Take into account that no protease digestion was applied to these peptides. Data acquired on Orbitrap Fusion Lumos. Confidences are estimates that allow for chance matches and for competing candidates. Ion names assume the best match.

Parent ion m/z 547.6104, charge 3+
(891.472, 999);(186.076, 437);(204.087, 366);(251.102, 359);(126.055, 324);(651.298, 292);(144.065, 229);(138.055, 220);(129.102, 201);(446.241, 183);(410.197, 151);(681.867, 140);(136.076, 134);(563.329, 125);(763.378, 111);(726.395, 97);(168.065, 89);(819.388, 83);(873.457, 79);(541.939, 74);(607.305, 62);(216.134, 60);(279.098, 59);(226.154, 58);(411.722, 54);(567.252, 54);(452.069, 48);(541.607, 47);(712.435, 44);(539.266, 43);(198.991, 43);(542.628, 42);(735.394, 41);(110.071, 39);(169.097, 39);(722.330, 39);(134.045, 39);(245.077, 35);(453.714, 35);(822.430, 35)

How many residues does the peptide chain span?
14 amino acid residues.

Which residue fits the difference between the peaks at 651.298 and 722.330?
Subtraction gives 71.032, which matches the residue mass of alanine (A) (71.037).

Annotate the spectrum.
134.05 (y1), 651.30 (y5), 722.33 (y6), 819.39 (y7), 410.20 (y7^2+), 453.71 (y8^2+), 681.87 (y12^2+), 279.10 (b2), 607.31 (b5), 822.43 (b7), 411.72 (b7^2+), 245.08 (y2-18), 251.10 (a2), 541.61 (p-18^3+), 541.94 (p-17^3+), 136.08 (imm. Y)

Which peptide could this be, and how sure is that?
1. DYSKIKSPAPKYED: 99%

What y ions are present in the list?
y1, y5, y6, y7, y8 and y12.

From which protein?
Putative mitochondrial NADH dehydrogenase (Ubiquinone) 1 alpha subcomplex (Q0PXZ1), residues 71 to 84.